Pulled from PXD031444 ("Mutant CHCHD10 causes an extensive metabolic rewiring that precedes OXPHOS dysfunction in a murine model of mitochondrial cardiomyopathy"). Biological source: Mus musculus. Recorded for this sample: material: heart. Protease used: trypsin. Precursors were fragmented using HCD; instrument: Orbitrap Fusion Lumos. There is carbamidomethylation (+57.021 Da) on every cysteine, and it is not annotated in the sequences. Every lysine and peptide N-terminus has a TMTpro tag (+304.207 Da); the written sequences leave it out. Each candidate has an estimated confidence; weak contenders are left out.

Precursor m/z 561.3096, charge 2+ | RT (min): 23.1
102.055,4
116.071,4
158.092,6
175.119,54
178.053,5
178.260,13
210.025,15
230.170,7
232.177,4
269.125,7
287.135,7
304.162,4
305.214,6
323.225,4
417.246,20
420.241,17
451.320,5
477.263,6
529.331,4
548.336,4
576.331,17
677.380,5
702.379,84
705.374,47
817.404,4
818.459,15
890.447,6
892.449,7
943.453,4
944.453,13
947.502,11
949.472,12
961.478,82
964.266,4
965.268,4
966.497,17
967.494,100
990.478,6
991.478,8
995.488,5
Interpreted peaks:
102.055: immonium E
158.092: y1-NH3
175.119: y1
287.135: y2-NH3
304.162: y2
305.214: intact tag
417.246: y3
420.241: b1
477.263: b2
548.336: a3
576.331: b3
677.380: a4
702.379: y6
705.374: b4
818.459: b5
947.502: b6
Likeliest peptide: DGVEIER
Confidence in the match: very strong
Modifications: only the fixed ones | Formula: C41[13C]7H81N11[15N]2O17 | Mass error: -0.2 ppm | Bonds covered: 6 of 6 | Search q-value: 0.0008 | Protein: Titin (Ttn, A2ASS6) | Location: 29784-29790 | Taxon: Mus musculus | Observed mass: 1120.605 Da | Residues the ladder does not order: none